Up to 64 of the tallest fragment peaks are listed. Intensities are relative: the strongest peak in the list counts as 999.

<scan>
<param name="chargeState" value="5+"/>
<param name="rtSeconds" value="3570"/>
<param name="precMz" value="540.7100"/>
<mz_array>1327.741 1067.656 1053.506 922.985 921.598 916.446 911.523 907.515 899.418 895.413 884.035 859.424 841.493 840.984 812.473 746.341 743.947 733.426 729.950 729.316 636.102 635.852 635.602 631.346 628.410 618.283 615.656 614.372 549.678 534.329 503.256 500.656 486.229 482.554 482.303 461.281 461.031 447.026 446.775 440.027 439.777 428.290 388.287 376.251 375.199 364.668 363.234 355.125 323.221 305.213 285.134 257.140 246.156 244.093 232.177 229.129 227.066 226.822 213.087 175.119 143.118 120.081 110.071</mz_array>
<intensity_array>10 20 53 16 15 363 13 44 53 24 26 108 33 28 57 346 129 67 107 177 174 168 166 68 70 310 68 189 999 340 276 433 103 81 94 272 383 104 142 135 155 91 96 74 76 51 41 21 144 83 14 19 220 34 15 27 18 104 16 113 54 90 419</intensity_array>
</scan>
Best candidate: (+304.21)-ALRPLPDK(+304.21)FHGLQDQEAR
Reliability: 99%
PTMs: a TMTpro tag on the N-terminus and a TMTpro tag on K8
Precursor mass error: -1.0 ppm
Share of listed intensity explained: 66%
Cleavages seen: 14 of 17
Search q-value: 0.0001
Measured neutral mass: 2698.514 Da
Residues whose order the peaks leave open: L2-R3, P4-L5, P6-D7
Marked peaks: 110.071 = immonium H, 120.081 = immonium F, 175.119 = y1, 213.087 = int(PD), 229.129 = y2-NH3, 244.093 = int(QD), 246.156 = y2, 257.140 = int(FH-CO), 285.134 = int(FH), 305.213 = whole tag, 323.221 = b3++, 363.234 = b4-NH3++, 364.668 = y6-H2O++, 375.199 = y3, 376.251 = b1, 428.290 = b5++, 486.229 = y4-NH3, 500.656 = b8+++, 503.256 = y4, 534.329 = b7++, 549.678 = b9+++, 614.372 = b11+++, 615.656 = y13+++, 618.283 = y5, 628.410 = b3-NH3, 729.316 = y6-NH3, 746.341 = y6, 859.424 = y7, 884.035 = b10-NH3++, 899.418 = y8-NH3, 916.446 = y8, 922.985 = y13++, 1053.506 = y9, 1067.656 = b7

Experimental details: The protein sample was treated with trypsin for digestion. Recorded on Orbitrap Fusion Lumos.